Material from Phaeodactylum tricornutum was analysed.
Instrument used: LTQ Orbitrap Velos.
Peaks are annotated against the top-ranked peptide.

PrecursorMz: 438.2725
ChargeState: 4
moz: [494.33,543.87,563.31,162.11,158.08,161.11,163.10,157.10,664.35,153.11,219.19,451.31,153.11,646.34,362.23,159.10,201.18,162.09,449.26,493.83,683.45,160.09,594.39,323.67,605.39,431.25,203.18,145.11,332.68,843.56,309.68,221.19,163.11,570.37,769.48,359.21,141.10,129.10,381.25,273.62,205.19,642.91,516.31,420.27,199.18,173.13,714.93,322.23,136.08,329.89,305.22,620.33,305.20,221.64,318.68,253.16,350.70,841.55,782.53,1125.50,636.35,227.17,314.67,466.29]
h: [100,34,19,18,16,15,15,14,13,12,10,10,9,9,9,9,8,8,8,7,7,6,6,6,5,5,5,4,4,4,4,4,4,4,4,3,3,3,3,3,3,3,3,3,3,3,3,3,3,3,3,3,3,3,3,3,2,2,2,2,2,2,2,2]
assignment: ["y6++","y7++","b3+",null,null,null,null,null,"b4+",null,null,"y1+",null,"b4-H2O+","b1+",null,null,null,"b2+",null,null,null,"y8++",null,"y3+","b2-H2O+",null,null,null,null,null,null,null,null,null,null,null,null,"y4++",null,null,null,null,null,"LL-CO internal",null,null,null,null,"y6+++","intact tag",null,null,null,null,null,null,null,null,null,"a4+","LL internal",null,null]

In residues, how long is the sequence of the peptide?
A total of 11 residues.

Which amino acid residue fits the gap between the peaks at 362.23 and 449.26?
They sit 87.03 apart, and that matches serine (S) (residue mass 87.03).

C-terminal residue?
K, lysine.

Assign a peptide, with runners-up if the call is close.
[+304.2054]-GSNTVLLRGPK[+304.2054] (near certain, 99%)

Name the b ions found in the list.
b1, b2, b3 and b4.